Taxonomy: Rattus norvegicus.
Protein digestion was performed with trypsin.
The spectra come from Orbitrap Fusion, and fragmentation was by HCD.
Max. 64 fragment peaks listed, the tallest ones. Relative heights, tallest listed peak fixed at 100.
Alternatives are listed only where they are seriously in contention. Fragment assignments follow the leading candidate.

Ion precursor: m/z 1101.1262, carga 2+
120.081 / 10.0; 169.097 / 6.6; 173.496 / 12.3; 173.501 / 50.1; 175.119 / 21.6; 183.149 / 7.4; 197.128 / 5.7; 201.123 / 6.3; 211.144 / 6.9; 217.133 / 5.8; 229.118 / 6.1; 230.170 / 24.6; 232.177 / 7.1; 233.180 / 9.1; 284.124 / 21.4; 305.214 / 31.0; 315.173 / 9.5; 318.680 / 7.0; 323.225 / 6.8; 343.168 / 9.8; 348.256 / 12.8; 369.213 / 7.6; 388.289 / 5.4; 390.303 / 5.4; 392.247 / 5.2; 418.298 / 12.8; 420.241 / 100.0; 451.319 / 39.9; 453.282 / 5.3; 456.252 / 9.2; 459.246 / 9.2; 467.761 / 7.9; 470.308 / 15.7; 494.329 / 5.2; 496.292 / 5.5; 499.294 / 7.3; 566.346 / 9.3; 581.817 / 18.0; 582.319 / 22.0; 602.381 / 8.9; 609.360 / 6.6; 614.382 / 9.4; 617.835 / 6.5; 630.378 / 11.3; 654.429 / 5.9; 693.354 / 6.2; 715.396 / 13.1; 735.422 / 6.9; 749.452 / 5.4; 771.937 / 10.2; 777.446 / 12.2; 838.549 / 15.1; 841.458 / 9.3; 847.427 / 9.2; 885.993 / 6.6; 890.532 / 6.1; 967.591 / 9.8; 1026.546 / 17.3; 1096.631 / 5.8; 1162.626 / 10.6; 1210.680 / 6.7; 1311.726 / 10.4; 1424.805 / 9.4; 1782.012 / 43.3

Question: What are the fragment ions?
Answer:
y1 175.119
y4 470.308
y6 654.429
y8 838.549
y9 967.591
y10 1096.631
y11 1210.680
y12 1311.726
y13 1424.805
y16 1782.012
b1 420.241
b3 630.378
b4 777.446
b5 890.532
y4-NH3 453.282
a1 392.247
a3 602.381
a4 749.452
imm F 120.081
tag ion 305.214

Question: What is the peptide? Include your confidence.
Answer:
#1 [TMTpro]-DPLFLTNEELAALPVVR (prob. 99%)

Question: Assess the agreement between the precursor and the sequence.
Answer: By calculation the m/z is 1101.1287, which means an error of -2.3 ppm.

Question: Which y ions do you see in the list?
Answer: y1, y4, y6, y8, y9, y10, y11, y12, y13 and y16.